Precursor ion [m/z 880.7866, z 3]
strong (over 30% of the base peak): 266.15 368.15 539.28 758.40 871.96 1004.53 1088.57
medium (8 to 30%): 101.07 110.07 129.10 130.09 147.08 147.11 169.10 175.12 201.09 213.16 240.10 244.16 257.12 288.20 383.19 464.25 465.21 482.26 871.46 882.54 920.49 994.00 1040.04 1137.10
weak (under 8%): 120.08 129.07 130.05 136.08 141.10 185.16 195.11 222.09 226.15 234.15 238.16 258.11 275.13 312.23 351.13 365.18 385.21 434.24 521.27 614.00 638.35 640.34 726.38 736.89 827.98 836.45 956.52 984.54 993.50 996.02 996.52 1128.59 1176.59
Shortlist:
* [Gln->pyro-Glu]-QQQPPAPAPAAQGTSSRPQASALELR [90%]
PTMs: cyclisation to pyroglutamate on the N-terminus; Formula: C112H182N36O38; Monoisotopic mass: 2639.3416 Da; Error: -1.4 ppm; Matched intensity: 63%; Cleavages seen: 12 of 25; Protein match: Sterol regulatory element-binding protein 1 (SREBF1, P36956); Protein positions: 987-1012; Species: Homo sapiens; Residues whose order the peaks leave open: Q1-Q2, P7-A8, A11-Q12, G13-R17, P18-E24
Fragment matches: immonium Q = 101.07, PA-CO internal = 141.10, PA internal = 169.10, y1 = 175.12, PP internal = 195.11, b2-H2O = 222.09, b2 = 240.10, QQ internal = 257.12, PPA internal = 266.15, y2 = 288.20, b3-NH3 = 351.13, b3 = 368.15, PPAPA internal = 434.24, b4 = 465.21, y14++ = 736.89, y23+++ = 758.40, y16++ = 836.45, y17++ = 871.96, y18++ = 920.49, y9 = 984.54, y20-NH3++ = 996.02, y20-NH3++ isotope = 996.52, y20++ = 1004.53, y21++ = 1040.04, y22++ = 1088.57, y23-NH3++ = 1128.59, y23++ = 1137.10

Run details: In terms of species, the sample is from Homo sapiens. Sample conditions: run type: fraction series; strain: MHCC97H; material: cells; health: hepatocellular carcinoma; method: Q Exactive, data-dependent LC-MS/MS. Frag. method: HCD.